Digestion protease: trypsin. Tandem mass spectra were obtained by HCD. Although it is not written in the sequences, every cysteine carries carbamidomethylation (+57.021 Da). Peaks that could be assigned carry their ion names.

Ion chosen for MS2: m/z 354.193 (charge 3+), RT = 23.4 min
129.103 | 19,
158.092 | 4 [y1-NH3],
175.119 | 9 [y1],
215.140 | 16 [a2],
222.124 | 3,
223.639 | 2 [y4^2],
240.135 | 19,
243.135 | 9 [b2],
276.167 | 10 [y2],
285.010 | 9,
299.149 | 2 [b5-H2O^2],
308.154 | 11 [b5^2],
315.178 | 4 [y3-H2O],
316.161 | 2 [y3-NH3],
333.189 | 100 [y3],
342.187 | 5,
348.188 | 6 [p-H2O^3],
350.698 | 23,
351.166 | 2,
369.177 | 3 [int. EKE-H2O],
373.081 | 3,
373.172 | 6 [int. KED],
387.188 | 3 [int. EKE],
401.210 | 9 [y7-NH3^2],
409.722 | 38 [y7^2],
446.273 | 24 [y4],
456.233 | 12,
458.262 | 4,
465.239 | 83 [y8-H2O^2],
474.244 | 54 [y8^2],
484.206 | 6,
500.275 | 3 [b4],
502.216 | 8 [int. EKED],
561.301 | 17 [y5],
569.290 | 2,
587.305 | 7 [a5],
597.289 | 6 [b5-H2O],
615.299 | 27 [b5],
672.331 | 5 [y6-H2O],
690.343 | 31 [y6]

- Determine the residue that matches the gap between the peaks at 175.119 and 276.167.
  The separation is 101.048, consistent with threonine (T) at residue mass 101.048.

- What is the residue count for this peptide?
  Number of residues: 9.

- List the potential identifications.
  LEKEDLGTR, probability 99%

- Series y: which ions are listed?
  y1, y2, y3, y4, y5, y6, y7 and y8.

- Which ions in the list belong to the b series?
  b2, b4 and b5.

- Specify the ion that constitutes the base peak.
  What appears at m/z 333.189 is y3, namely the last 3 residues (GTR), charge 1+.

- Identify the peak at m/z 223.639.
  m/z 223.639 is y4^2: the last 4 residues (LGTR), charge 2+.